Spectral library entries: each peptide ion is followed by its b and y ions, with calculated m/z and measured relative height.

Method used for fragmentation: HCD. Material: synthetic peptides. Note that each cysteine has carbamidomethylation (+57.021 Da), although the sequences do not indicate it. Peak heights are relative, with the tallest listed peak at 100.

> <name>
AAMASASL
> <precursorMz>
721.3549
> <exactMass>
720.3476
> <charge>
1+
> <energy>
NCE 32
132.102 ... 3% y1,
143.081 ... 7% b2,
219.134 ... 46% y2,
274.122 ... 100% b3,
290.171 ... 6% y3,
345.159 ... 43% b4,
377.203 ... 6% y4,
432.191 ... 33% b5,
448.240 ... 5% y5,
503.228 ... 15% b6,
579.281 ... 4% y6,
590.260 ... 6% b7

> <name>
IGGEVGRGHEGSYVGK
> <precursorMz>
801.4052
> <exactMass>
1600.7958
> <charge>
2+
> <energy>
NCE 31
147.113 ... 5% y1,
204.134 ... 57% y2,
228.134 ... 3% b3,
303.203 ... 40% y3,
357.177 ... 9% b4,
456.245 ... 3% b5,
466.266 ... 16% y4,
496.749 ... 9% b10²⁺,
525.260 ... 12% b11²⁺,
553.298 ... 4% y5,
568.776 ... 56% b12²⁺,
573.786 ... 3% y11²⁺,
610.320 ... 31% y6,
623.320 ... 20% y12²⁺,
650.307 ... 100% b13²⁺,
669.368 ... 12% b7,
687.842 ... 3% y13²⁺,
699.842 ... 95% b14²⁺,
716.352 ... 13% y14²⁺,
728.352 ... 50% b15²⁺,
739.362 ... 17% y7,
744.863 ... 33% y15²⁺,
863.448 ... 22% b9,
876.421 ... 4% y8,
933.442 ... 4% y9,
992.491 ... 32% b10,
1049.512 ... 10% b11,
1136.544 ... 12% b12,
1146.565 ... 14% y11,
1299.608 ... 29% b13,
1398.676 ... 32% b14,
1455.698 ... 5% b15

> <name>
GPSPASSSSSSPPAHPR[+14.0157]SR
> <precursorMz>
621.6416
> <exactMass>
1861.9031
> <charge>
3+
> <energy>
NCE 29
155.081 ... 25% b2,
242.114 ... 25% b3,
339.166 ... 1% b4,
410.203 ... 2% b5,
466.265 ... 11% y8²⁺,
497.235 ... 1% b6,
509.781 ... 5% y9²⁺,
553.297 ... 9% y10²⁺,
596.813 ... 15% y11²⁺,
640.329 ... 31% y12²⁺,
683.845 ... 42% y13²⁺,
727.361 ... 69% y14²⁺,
762.879 ... 33% y15²⁺,
811.406 ... 100% y16²⁺,
854.922 ... 56% y17²⁺

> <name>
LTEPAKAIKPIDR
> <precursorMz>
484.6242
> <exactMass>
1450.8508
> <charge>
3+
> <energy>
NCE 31
175.119 ... 26% y1,
215.139 ... 17% b2,
250.645 ... 13% y4²⁺,
290.146 ... 2% y2,
314.692 ... 3% y5²⁺,
371.235 ... 1% y6²⁺,
403.230 ... 3% y3,
406.753 ... 2% y7²⁺,
470.801 ... 11% y8²⁺,
500.283 ... 46% y4,
506.319 ... 7% y9²⁺,
554.846 ... 100% y10²⁺,
619.367 ... 26% y11²⁺,
628.378 ... 15% y5,
669.891 ... 46% y12²⁺,
711.404 ... 3% b7,
741.462 ... 12% y6,
812.499 ... 18% y7,
824.488 ... 2% b8,
940.594 ... 4% y8,
1011.631 ... 2% y9,
1108.684 ... 2% y10